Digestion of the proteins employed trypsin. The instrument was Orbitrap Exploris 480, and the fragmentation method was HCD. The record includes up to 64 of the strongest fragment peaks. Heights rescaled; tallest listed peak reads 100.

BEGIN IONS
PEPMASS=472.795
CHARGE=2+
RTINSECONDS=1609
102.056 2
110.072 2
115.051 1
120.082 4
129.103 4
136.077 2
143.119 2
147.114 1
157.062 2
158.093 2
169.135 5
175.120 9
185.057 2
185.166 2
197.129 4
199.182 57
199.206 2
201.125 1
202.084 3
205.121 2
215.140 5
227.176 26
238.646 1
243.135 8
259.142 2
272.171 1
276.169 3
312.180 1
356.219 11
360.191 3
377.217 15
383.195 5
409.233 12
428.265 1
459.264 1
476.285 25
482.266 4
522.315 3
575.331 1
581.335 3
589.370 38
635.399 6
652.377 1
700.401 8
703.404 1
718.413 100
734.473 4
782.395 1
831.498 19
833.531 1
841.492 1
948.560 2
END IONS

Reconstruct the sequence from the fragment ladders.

The uncharged mass of the precursor at m/z 472.795 (2+) is 943.575 Da.

y-ion series, C-terminus onward, starting at 19.018 (water plus a proton):
y1 175.120: +156.102 = R
y2 276.169: +101.049 = T
y3 377.217: +101.048 = T
y4 476.285: +99.068 = V
y5 589.370: +113.085 = L/I
y6 718.413: +129.043 = E
y7 831.498: +113.085 = L/I
Subtracting the last y ion from MH+: 113.08 = L/I

Stepping through the b ions from the N-terminus, beginning from a proton (1.007):
b2 227.176: +226.169 = maybe L/I + L/I
b3 356.219: +129.043 = E

The peptide that matches is LLELVTTR, with a calculated mass of 943.570 Da. Caveat: nothing in these steps tells L from I.

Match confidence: confident
Fragment ions:
| m/z | ion |
|---|---|
| 102.06 | imm E |
| 158.09 | y1-NH3 |
| 175.12 | y1 |
| 199.18 | a2 |
| 201.13 | VT internal |
| 215.14 | LE-CO internal |
| 227.18 | b2 |
| 238.65 | y4 2+ |
| 243.14 | LE internal |
| 259.14 | y2-NH3 |
| 276.17 | y2 |
| 356.22 | b3 |
| 360.19 | y3-NH3 |
| 377.22 | y3 |
| 476.29 | y4 |
| 589.37 | y5 |
| 700.40 | y6-H2O |
| 718.41 | y6 |
| 831.50 | y7 |